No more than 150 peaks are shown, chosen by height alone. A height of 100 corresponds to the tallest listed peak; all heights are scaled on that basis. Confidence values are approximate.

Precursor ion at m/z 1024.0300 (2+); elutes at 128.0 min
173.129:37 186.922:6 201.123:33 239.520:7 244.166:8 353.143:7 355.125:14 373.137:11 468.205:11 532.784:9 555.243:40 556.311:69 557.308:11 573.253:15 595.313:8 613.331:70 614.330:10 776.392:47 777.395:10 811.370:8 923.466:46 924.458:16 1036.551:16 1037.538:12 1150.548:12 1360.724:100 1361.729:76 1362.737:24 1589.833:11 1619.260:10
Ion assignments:
y6: 556.311
y7 +G: 613.331
y8 +Y: 776.392
y9 +F: 923.466
y10 +L: 1036.551
y13 +PNL: 1360.724
b2 +SL: 201.123
b6: 573.253
y7-H2O: 595.313
b6-H2O: 555.243
a2: 173.129
int EGAD: 373.137
y7 13C: 614.330
y8 13C: 777.395
y13 13C: 1361.729
y13 13C2: 1362.737
Best match: SLEGADLPNLLFYGPPGTGK at M+1
P(correct): 0.90
Modified residues: none; Calculated monoisotopic mass: 2045.0470 Da; Share of listed intensity explained: 81%; Cleavages seen: 8 of 19; Protein: Replication factor C subunit 4 (RFC4, P35249); Protein positions: 65-84; Species: Homo sapiens; Neutral mass: 2046.045 Da (M+1 peak); Stretches of unproven order: S1-L2, E3-D6, P8-L10, P15-K20

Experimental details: Origin (species): Homo sapiens. Sample details: material: erythroid cells differentiated from umbilical cord blood; fraction: SCX fraction 1; method: label-free, Q Exactive. The sample was digested using trypsin. The data were collected using HCD fragmentation.